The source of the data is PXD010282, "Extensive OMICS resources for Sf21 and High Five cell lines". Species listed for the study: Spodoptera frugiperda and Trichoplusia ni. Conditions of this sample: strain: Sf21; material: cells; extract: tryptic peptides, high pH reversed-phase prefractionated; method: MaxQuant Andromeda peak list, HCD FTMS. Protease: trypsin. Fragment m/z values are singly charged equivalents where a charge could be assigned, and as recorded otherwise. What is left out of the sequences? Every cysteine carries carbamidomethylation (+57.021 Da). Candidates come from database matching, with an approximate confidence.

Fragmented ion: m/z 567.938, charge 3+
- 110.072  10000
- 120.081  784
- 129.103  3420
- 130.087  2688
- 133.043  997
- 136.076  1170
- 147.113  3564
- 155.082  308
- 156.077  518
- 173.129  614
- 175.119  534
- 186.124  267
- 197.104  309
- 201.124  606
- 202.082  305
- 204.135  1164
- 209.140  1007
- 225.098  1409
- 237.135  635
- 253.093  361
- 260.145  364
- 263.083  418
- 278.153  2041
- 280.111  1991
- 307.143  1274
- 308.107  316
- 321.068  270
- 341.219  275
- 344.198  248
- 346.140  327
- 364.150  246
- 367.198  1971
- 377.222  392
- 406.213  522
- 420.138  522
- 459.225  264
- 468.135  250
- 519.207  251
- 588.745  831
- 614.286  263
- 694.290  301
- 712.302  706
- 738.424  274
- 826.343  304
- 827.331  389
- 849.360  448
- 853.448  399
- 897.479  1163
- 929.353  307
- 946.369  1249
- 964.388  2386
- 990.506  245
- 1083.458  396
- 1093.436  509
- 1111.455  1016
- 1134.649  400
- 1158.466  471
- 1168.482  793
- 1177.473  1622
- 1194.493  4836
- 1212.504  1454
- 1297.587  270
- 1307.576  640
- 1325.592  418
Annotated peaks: [(110.072, "immonium H"), (120.081, "immonium F"), (129.103, "y1-H2O"), (130.087, "y1-NH3"), (147.113, "y1"), (197.104, "a2"), (202.082, "internal-SN"), (225.098, "b2"), (253.093, "internal-HD"), (260.145, "y2-H2O"), (278.153, "y2"), (344.198, "internal-LVM"), (346.140, "internal-DFT-H2O"), (364.150, "internal-DFT"), (377.222, "y3"), (694.290, "b7-H2O"), (712.302, "b7"), (738.424, "y6"), (849.360, "b8"), (853.448, "y7"), (946.369, "b9-H2O"), (964.388, "b9"), (990.506, "y8"), (1083.458, "a10"), (1093.436, "b10-H2O"), (1111.455, "b10"), (1194.493, "b11-H2O"), (1212.504, "b11"), (1297.587, "a12"), (1307.576, "b12-H2O"), (1325.592, "b12")]
Match: HSNSTANHDFTLVMK
Reliability: 0.99
Other possibilities: none found
PTMs: none
Explained intensity: 65%
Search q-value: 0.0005
From protein: DnaJ homolog subfamily C member 13 isoform X1 (LOC118265857, A0A9R0DP39)
Residues: 62-76
Organism: Spodoptera frugiperda